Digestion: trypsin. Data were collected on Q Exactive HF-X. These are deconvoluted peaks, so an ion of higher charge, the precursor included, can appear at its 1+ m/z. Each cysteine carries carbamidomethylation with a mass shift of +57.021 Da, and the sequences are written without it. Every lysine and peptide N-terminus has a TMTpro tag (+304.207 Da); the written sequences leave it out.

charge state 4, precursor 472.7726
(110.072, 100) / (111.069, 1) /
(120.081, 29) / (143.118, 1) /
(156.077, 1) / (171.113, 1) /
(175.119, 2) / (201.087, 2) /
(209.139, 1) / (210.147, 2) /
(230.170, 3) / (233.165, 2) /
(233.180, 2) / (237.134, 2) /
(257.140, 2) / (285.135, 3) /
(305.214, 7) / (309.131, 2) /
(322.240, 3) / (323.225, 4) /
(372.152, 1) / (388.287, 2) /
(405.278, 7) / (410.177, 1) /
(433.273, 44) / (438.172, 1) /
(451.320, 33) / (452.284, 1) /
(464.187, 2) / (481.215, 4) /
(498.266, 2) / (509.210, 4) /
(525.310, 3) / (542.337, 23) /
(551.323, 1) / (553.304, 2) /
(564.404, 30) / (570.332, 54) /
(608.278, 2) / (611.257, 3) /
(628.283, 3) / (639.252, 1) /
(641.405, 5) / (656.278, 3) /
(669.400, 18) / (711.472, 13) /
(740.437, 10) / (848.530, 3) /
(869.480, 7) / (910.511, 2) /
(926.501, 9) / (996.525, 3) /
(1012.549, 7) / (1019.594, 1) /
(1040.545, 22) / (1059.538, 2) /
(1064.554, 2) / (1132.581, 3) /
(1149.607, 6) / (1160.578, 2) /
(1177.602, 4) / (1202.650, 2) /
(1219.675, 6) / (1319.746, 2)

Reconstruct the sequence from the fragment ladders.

The precursor at m/z 472.7726, charge 4+, has a neutral mass of 1887.061 Da.

y-ion series, C-terminus onward, starting at 19.018 (water plus a proton):
y1 451.320: +432.302 = K(+304.21)
y2 564.404: +113.084 = L/I
y3 711.472: +147.068 = F
y4 848.530: +137.058 = H
y6 1019.594: +171.064 = a gap (could be G + N, in either order)
y8 1219.675: +200.081 = a gap (could be A + E, in either order)
From the final y ion to the full peptide (MH+): 668.39 = an unread stretch

Series: b; read from: N-terminus; start: a proton (1.007):
b1 433.273: +432.266 = Q with the terminal +304.21
b2 570.332: +137.059 = H
b3 669.400: +99.068 = V
b4 740.437: +71.037 = A
b5 869.480: +129.043 = E
b6 926.501: +57.021 = G
b7 1040.545: +114.044 = N
b8 1177.602: +137.057 = H
From the last b ion up to MH+ less water: 692.46 = an unread stretch

Record: peptide QHVAEGNHFIK, matched; mass 1887.061 Da, calculated. Note that the steps do not separate L from I.

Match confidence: very high
Peak assignments:
- immonium H, 110.072
- immonium F, 120.081
- int VA-28, 143.118
- int VA, 171.113
- int AE, 201.087
- int HV-28, 209.139
- int HV, 237.134
- int HF-28, 257.140
- int HF, 285.135
- tag ion, 305.214
- int GNH, 309.131
- int AEGN, 372.152
- a1, 405.278
- b1, 433.273
- int EGNH, 438.172
- y1, 451.320
- a2, 542.337
- b2-17, 553.304
- y2, 564.404
- b2, 570.332
- a3, 641.405
- b3, 669.400
- y3, 711.472
- b4, 740.437
- y4, 848.530
- b5, 869.480
- b6, 926.501
- a7, 1012.549
- y6, 1019.594
- b7, 1040.545
- a8, 1149.607
- b8-17, 1160.578
- b8, 1177.602
- y8-17, 1202.650
- y8, 1219.675